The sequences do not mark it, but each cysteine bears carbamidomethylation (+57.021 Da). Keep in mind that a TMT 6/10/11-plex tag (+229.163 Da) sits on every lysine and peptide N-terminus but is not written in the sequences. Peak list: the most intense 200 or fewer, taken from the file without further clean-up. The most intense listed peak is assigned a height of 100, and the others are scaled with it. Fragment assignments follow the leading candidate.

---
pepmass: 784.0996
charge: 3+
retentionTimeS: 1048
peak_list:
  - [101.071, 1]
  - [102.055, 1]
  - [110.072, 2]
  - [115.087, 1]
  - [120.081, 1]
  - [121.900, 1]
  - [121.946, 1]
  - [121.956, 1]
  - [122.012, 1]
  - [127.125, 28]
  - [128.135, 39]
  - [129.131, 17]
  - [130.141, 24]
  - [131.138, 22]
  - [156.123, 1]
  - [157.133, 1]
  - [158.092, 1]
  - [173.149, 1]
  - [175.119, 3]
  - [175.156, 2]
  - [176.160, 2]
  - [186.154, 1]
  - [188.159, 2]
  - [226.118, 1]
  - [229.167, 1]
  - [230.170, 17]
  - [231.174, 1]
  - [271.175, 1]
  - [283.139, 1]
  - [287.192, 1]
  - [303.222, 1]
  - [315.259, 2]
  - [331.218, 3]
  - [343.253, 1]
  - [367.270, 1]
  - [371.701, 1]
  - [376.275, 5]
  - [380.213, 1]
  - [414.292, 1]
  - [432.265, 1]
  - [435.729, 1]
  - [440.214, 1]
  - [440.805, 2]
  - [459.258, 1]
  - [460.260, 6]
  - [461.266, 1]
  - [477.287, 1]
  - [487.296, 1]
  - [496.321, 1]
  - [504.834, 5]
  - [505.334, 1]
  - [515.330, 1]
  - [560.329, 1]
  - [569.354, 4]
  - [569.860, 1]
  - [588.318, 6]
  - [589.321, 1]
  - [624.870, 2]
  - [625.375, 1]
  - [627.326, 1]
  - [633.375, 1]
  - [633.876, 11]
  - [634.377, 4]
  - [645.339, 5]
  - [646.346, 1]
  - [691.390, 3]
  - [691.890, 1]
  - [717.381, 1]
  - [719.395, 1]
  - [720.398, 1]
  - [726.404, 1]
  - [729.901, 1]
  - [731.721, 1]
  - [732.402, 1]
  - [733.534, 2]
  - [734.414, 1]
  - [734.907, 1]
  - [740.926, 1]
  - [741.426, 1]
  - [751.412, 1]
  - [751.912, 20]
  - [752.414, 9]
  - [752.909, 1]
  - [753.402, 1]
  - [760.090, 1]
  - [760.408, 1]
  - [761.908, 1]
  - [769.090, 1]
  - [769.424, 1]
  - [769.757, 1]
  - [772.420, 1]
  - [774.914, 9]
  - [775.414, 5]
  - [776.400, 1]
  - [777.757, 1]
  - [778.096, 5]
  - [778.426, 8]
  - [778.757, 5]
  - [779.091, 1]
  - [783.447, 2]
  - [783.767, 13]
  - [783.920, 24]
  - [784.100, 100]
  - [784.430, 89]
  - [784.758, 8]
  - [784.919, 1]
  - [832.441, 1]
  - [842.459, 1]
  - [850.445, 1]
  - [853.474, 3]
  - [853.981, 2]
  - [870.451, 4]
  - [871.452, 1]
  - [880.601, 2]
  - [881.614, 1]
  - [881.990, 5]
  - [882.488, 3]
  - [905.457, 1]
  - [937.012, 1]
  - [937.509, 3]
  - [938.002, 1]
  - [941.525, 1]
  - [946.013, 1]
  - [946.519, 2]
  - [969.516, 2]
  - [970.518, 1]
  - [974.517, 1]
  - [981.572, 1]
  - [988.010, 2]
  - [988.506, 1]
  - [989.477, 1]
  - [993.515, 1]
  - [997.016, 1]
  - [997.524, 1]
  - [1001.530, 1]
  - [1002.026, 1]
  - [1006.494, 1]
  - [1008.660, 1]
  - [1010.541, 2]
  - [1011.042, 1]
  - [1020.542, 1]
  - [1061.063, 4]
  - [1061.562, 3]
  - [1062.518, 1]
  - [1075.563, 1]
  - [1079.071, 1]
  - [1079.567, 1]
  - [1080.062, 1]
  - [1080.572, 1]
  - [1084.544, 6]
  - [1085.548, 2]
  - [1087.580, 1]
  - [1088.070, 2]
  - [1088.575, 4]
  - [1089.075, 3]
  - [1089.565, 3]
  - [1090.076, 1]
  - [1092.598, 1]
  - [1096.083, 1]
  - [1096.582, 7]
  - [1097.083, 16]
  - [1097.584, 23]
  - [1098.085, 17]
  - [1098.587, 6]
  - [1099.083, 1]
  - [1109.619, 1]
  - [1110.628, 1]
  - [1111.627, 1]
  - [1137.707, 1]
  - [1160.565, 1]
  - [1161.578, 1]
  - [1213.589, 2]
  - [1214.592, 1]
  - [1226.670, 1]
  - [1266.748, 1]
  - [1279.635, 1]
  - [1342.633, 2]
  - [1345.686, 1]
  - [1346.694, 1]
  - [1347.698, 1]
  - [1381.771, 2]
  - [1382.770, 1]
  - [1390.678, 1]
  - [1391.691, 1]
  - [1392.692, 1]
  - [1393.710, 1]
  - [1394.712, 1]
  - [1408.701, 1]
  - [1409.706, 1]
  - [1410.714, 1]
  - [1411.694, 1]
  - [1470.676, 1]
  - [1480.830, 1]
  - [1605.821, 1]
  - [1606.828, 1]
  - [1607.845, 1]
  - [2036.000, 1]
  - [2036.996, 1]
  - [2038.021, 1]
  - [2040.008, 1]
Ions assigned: Q immonium at 101.071 | E immonium at 102.055 | F immonium at 120.081 | reporter at 127.125 | reporter at 128.135 | reporter at 129.131 | reporter at 130.141 | reporter at 131.138 | internal PQ at 226.118 | cleaved tag at 230.170 | cleaved tag isotope at 231.174 | internal QGP at 283.139 | a1 at 303.222 | b1 at 331.218 | y2(2+) at 367.270 | y1 at 376.275 | a2 at 432.265 | internal PQVD at 440.214 | y3(2+) at 440.805 | b2 at 460.260 | b2 isotope at 461.266 | y4-NH3(2+) at 496.321 | y4(2+) at 504.834 | internal FK at 505.334 | a3 at 560.329 | y5(2+) at 569.354 | y5(2+) isotope at 569.860 | b3 at 588.318 | b3 isotope at 589.321 | y6-H2O(2+) at 624.870 | y6-H2O(2+) isotope at 625.375 | b4-H2O at 627.326 | y6(2+) at 633.876 | y6(2+) isotope at 634.377 | b4 at 645.339 | b4 isotope at 646.346 | y7(2+) at 691.390 | y7(2+) isotope at 691.890 | y2 at 733.534 | y8(2+) at 740.926 | y8(2+) isotope at 741.426 | precursor-H2O(3+) at 778.096 | precursor-NH3(3+) at 778.426 | precursor-NH3(3+) isotope at 778.757 | precursor-NH3(3+) 2nd isotope at 779.091 | precursor(3+) at 784.100 | precursor(3+) isotope at 784.430 | precursor(3+) 2nd isotope at 784.758 | a6 at 842.459 | y10(2+) at 853.474 | y10(2+) isotope at 853.981 | b6 at 870.451 | b6 isotope at 871.452 | y3 at 880.601 | y11(2+) at 881.990 | y11(2+) isotope at 882.488 | y12-H2O(2+) at 937.012 | y12-NH3(2+) at 937.509 | a7 at 941.525 | y12(2+) at 946.013 | y12(2+) isotope at 946.519 | b7 at 969.516 | b7 isotope at 970.518 | b13(2+) at 988.010 | b13(2+) isotope at 988.506 | y13-H2O(2+) at 1001.530 | y13-H2O(2+) isotope at 1002.026 | y4 at 1008.660 | y13(2+) at 1010.541 | y13(2+) isotope at 1011.042 | b8 at 1084.544 | b8 isotope at 1085.548 | y5 at 1137.707 | b9 at 1213.589 | b9 isotope at 1214.592 | y6 at 1266.748 | b10 at 1342.633 | y7 at 1381.771 | y7 isotope at 1382.770 | y8 at 1480.830
Peptide call: TEQGPQVDEEQFKK, 0.99
Molecular formula: C95[13C]12H171N22[15N]3O33 | Theoretical neutral mass: 2349.2785 Da | Precursor mass error: -0.6 ppm | Bond coverage: 12 of 13 | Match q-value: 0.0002 | Source protein: aldehyde dehydrogenase (NAD(+)) (ALDH2, A0A8V1ABW8) | Position in protein: 424-437 | Organism: Gallus gallus | Neutral mass: 2349.277 Da | Order taken from the database: P5-Q6

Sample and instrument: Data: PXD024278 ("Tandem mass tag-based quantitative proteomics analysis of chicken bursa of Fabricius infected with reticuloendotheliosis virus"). Species of origin: Gallus gallus. The sample: strain: specific-pathogen-free chicken; material: bursa of Fabricius; fraction: 5. The protease here was trypsin. Note that the data were acquired on Q Exactive Plus with HCD fragmentation.